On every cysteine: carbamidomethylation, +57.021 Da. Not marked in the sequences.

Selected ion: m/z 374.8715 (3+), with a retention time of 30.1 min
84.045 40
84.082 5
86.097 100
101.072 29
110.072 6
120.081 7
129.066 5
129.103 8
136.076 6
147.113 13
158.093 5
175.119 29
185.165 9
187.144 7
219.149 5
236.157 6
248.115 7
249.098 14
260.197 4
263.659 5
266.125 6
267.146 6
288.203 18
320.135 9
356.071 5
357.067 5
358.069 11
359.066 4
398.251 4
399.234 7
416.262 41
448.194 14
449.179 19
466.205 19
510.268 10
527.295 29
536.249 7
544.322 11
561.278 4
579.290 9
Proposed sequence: QHAELQQLR
Posterior probability: 99%
Other possibilities: none
PTMs: none
Calculated mass: 1121.5942 Da
Precursor error: -1.3 ppm
Intensity explained: 77%
Order taken from the database: Q1-H2, A3-E4
Assignments: {"y1 +R": 175.12, "y2 +L": 288.20, "y3 +Q": 416.26, "y4 +Q": 544.32, "b2 +QH": 266.13, "b4 +AE": 466.21, "b5 +L": 579.29, "y1-NH3": 158.09, "y3-H2O": 398.25, "y3-NH3": 399.23, "y4-NH3": 527.30, "b2-H2O": 248.12, "b2-NH3": 249.10, "b3-NH3": 320.14, "b4-H2O": 448.19, "b4-NH3": 449.18, "b5-H2O": 561.28, "a1": 101.07, "Imm-E-H2O": 84.05, "Imm-L/I": 86.10, "Imm-H": 110.07}

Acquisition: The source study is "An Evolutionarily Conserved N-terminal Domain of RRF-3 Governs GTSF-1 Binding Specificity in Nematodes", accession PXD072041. Species listed for the study: Caenorhabditis briggsae and Pristionchus pacificus. The sample: material: whole animals (gravid adults); genotype: wild type; treatment: IgG control (rabbit IgG); time: adult; extract: immunoprecipitation. Protease used: trypsin. Instrument: Q Exactive Plus, HCD.